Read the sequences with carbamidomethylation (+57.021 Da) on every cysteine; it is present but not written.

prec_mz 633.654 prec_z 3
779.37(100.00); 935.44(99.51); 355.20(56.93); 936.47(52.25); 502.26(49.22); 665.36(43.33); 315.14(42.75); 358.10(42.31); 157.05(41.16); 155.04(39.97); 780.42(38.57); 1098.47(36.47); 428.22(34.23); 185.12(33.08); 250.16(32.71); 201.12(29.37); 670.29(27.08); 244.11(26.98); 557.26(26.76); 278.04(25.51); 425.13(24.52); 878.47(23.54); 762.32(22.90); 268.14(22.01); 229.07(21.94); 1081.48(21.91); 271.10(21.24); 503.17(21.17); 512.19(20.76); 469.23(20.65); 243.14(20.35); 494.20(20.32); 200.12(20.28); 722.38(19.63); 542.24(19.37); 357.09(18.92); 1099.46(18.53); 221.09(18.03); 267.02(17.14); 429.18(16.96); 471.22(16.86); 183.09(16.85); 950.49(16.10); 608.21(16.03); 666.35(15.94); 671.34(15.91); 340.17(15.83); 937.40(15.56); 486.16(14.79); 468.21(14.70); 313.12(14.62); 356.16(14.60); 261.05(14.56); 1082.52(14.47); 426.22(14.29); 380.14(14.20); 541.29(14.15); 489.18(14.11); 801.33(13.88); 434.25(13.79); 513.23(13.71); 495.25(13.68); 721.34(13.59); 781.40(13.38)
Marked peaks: {"y1": 155.04, "a2": 157.05, "b2": 185.12, "y2-H2O": 250.16, "y2": 268.14, "b3": 313.12, "y3": 355.20, "y3 iso1": 356.16, "b4": 428.22, "y8^2+": 468.21, "y4": 502.26, "y4 iso1": 503.17, "b5": 541.29, "y5": 665.36, "y5 iso1": 666.35, "b6": 670.29, "y6-NH3": 762.32, "y6": 779.37, "y6 iso1": 780.42, "b7": 801.33, "y7": 878.47, "y8": 935.44, "y8 iso1": 936.47, "y9-NH3": 1081.48, "y9-NH3 iso1": 1082.52, "y9": 1098.47, "y9 iso1": 1099.46}
Peptide: IAQDLEMYGVNYFSIK[Label:13C(6)15N(2)]
P(correct): 99%
Mods: a heavy SILAC label on K16 | Formula: C81[13C]6H131N17[15N]2O26S | Calculated monoisotopic mass: 1897.9375 Da | Share of listed intensity explained: 56% | Source protein: Moesin (MSN, P26038) | Measured neutral mass: 1897.940 Da | Residues the ladder does not order: I1-A2

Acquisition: Species sampled: Homo sapiens. The data come from Orbitrap Fusion. MS2 resolution: low (0.5 m/z tolerance).